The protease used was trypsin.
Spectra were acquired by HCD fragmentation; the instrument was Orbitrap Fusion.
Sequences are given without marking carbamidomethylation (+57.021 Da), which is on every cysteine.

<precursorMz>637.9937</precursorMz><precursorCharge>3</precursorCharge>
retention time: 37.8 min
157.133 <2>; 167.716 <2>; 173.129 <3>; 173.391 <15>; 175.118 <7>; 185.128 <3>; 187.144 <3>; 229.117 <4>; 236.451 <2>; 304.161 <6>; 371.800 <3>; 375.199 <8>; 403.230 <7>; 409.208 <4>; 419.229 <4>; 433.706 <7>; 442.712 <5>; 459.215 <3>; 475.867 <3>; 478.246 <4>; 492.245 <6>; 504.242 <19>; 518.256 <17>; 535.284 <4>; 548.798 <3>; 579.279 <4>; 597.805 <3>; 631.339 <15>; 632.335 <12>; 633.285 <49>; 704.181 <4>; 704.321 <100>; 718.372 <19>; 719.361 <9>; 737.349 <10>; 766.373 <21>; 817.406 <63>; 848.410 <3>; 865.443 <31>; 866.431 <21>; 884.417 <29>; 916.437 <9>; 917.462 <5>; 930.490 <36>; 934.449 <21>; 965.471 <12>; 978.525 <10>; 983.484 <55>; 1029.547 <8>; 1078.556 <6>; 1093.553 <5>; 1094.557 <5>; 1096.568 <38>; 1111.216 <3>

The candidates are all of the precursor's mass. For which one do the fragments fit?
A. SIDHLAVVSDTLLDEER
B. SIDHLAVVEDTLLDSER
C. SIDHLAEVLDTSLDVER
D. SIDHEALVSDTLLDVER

Chosen: C (SIDHLAEVLDTSLDVER). Series b and y, matched ions: 2 for A, 2 for B, 12 for C and 7 for D.

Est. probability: 0.99
Peak assignments: b8 865.443, b7 766.373, y8 934.449, y6 718.372, y4 518.256, y5 631.339, b9 978.525, y8-H2O 916.437, y3 403.230, y1 175.118, y2 304.161, b10 M+1 1094.557, b10 1093.553, b11 2+ 597.805, y8-NH3 2+ 459.215, a2 173.129